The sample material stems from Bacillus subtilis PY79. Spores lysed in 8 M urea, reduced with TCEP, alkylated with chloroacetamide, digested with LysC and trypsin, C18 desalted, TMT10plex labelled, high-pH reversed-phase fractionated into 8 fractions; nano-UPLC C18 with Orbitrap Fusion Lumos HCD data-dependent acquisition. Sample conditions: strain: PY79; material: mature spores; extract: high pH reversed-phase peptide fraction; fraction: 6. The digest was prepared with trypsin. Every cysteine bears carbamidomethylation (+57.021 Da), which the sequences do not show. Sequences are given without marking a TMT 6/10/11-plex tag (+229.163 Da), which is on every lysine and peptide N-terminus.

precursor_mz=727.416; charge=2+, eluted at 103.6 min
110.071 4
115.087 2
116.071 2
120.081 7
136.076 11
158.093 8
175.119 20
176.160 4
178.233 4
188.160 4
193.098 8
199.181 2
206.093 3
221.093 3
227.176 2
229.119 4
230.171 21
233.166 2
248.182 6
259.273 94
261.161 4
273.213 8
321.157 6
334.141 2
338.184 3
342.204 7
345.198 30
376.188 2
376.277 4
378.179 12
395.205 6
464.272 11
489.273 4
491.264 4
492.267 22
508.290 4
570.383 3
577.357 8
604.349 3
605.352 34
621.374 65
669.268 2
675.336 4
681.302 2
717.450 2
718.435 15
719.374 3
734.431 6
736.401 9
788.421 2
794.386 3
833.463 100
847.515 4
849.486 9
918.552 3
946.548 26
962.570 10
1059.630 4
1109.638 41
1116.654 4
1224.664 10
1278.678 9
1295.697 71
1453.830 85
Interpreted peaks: 833.46 -> b5 | 1453.83 -> precursor | 621.37 -> y5 | 1109.64 -> y9 | 605.35 -> b3 | 345.20 -> b1 | 946.55 -> b6 | 492.27 -> b2 | 230.17 -> whole tag | 175.12 -> y1 | 718.44 -> b4 | 378.18 -> y3-NH3 | 136.08 -> imm. Y | 464.27 -> a2 | 962.57 -> y8 | 736.40 -> y6 | 849.49 -> y7 | 577.36 -> a3 | 193.10 -> internal GY-CO | 158.09 -> y1-NH3 | 342.20 -> internal LID | 120.08 -> imm. F | 321.16 -> y2-NH3 | 395.21 -> y3 | 491.26 -> y4-NH3 | 508.29 -> y4 | 1059.63 -> b7 | 1116.65 -> b8 | 489.27 -> internal FLID | 229.12 -> internal ID | 261.16 -> internal FL | 918.55 -> a6 | 221.09 -> internal GY | 338.18 -> y2 | 719.37 -> y6-NH3 | 604.35 -> y5-NH3 | 199.18 -> internal LI-CO | 233.17 -> internal FL-CO | 227.18 -> internal LI
Best match: DFLIDLIGYR, probability 0.99
Mods: only the fixed ones | Chemical formula: C66[13C]4H109N14[15N]O18 | Cleavages seen: 9 of 9 | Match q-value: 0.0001 | Precursor neutral mass: 1452.817 Da | Order not fixed by the main ion series: none